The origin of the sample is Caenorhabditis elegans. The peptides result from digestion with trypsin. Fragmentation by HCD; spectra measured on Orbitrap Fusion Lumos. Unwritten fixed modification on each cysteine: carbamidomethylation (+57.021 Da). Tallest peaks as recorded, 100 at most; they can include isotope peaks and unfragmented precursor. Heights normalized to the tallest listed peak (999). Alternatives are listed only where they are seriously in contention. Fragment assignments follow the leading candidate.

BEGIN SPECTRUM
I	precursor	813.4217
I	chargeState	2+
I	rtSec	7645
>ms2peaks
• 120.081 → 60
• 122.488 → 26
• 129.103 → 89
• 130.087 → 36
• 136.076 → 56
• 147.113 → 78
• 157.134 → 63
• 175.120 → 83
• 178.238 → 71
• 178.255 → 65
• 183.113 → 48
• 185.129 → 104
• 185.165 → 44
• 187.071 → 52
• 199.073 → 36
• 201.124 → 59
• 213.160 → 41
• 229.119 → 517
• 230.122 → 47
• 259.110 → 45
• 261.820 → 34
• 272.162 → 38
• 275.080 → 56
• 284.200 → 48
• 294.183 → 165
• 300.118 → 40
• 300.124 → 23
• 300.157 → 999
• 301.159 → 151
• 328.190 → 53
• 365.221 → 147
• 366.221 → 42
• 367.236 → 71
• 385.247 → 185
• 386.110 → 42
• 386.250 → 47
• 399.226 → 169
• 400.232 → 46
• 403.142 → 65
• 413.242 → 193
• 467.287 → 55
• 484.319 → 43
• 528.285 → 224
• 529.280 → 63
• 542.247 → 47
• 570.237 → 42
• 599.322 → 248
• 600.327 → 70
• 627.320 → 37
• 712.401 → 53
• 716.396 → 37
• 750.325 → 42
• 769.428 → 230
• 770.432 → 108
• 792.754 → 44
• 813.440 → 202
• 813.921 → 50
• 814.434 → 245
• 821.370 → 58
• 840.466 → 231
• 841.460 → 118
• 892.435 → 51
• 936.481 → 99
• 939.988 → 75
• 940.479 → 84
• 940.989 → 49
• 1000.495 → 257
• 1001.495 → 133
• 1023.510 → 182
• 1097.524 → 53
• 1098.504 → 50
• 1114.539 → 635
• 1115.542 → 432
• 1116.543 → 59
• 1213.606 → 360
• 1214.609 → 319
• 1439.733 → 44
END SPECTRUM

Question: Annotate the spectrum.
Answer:
m/z 120.081: imm F
m/z 129.103: y1-18
m/z 130.087: y1-17
m/z 136.076: imm Y
m/z 147.113: y1
m/z 157.134: internal-AL-28
m/z 185.129: internal-AL
m/z 185.165: internal-LV-28
m/z 187.071: internal-DA
m/z 201.124: a2
m/z 213.160: internal-LV
m/z 229.119: b2
m/z 230.122: b2+i
m/z 272.162: a3
m/z 275.080: internal-NC
m/z 284.200: internal-ALV
m/z 294.183: y2
m/z 300.157: b3
m/z 301.159: b3+i
m/z 365.221: y3
m/z 366.221: y3+i
m/z 385.247: a4
m/z 386.250: a4+i
m/z 399.226: internal-DALV
m/z 400.232: internal-DALV+i
m/z 403.142: internal-NCAG
m/z 413.242: b4
m/z 528.285: y4
m/z 599.322: y5
m/z 600.327: y5+i
m/z 712.401: y6
m/z 769.428: y7
m/z 770.432: y7+i
m/z 840.466: y8
m/z 1000.495: y9
m/z 1001.495: y9+i
m/z 1114.539: y10
m/z 1115.542: y10+i
m/z 1116.543: y10+2i
m/z 1213.606: y11
m/z 1214.609: y11+i

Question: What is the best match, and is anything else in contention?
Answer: LDALVNCAGIAYAFK, very strong, 99%

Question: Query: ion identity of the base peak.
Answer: It is b3 at m/z 300.157: the first 3 residues (LDA), charge 1+.

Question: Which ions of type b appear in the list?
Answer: b2, b3 and b4.

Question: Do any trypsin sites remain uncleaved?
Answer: No missed sites.

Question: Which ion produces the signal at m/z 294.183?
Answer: m/z 294.183 is labelled y2, which refers to the last 2 residues (FK), charge 1+.